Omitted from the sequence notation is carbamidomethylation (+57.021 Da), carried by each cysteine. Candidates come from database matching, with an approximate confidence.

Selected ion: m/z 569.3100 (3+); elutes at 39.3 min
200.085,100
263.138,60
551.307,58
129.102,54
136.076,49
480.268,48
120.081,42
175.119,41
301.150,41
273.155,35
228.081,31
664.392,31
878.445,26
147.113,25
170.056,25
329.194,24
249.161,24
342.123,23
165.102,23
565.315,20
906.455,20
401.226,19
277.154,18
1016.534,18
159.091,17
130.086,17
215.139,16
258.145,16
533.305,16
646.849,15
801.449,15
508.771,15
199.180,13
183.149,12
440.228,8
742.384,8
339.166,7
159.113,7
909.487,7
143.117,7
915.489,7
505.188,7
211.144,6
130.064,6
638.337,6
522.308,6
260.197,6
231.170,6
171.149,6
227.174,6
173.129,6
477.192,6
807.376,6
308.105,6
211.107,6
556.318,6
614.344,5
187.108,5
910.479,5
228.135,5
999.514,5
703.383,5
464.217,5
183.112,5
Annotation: 136.08 (imm(Y)) | 170.06 (b2-H2O) | 175.12 (y1) | 273.16 (a3) | 301.15 (b3) | 401.23 (y7++) | 480.27 (y4) | 508.77 (y9++) | 551.31 (y5) | 556.32 (y10-H2O++) | 565.32 (y10++) | 638.34 (y11-NH3++) | 646.85 (y11++) | 664.39 (y6) | 703.38 (y12++) | 801.45 (y7) | 915.49 (y8) | 999.51 (y9-NH3) | 1016.53 (y9)
Matches:
* (+43.01)-SGLIYLTNHIAPHAR (very strong)
Chemical formula: C76H120N24O21
Monoisotopic mass: 1704.9060 Da
Share of listed intensity explained: 39%
Bonds covered: 10 of 14
Protein: DNA-binding protein Ikaros (IKZF1, Q13422)
Residues: 409-423
Neutral mass: 1704.908 Da
Order taken from the database: S1-L3, P12-A14

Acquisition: The sample was sourced from Homo sapiens. The sample: material: lung tissue; clinical group: lung squamous cell carcinoma tumor; method: label-free LC-MS/MS, Q Exactive, basic reversed-phase fractionation; fraction: bRPLC fraction 02. Digest: trypsin. Ions fragmented via HCD.